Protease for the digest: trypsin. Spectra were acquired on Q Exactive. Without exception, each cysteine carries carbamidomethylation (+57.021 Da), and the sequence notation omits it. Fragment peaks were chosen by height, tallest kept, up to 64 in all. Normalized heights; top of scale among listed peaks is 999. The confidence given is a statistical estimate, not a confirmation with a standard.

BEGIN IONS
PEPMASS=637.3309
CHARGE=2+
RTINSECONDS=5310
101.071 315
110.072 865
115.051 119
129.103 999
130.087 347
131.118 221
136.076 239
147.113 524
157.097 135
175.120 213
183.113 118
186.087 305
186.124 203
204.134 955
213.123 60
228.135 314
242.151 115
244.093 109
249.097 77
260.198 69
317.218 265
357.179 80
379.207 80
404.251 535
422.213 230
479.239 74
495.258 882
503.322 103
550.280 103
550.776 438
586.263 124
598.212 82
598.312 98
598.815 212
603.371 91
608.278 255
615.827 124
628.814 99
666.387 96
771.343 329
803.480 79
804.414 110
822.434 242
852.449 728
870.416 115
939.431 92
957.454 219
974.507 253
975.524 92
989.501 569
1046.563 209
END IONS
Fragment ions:
- y1, 147.11
- y2, 204.13
- y3, 317.22
- y4, 404.25
- y5, 503.32
- y6, 666.39
- y8, 852.45
- y9, 989.50
- y9^2, 495.26
- b1, 157.10
- b3, 422.21
- b4, 479.24
- b5, 608.28
- b6, 771.34
- b7, 870.42
- b8, 957.45
- y1-NH3, 130.09
- y2-H2O, 186.12
- y10-H2O^2, 550.28
- y10-NH3^2, 550.78
- b8-H2O, 939.43
- a1, 129.10
- p-NH3^2, 628.81
- Imm-Q, 101.07
- Imm-H, 110.07
- Imm-Y, 136.08
Top hit: (+43.01)-LQHGEYVSLGK
Estimated confidence: probable, 90%
Mods: carbamylation on the N-terminus
Elemental formula: C56H88N16O18
Error: +0.8 ppm
Matched intensity: 73%
Bonds covered: 10 of 10
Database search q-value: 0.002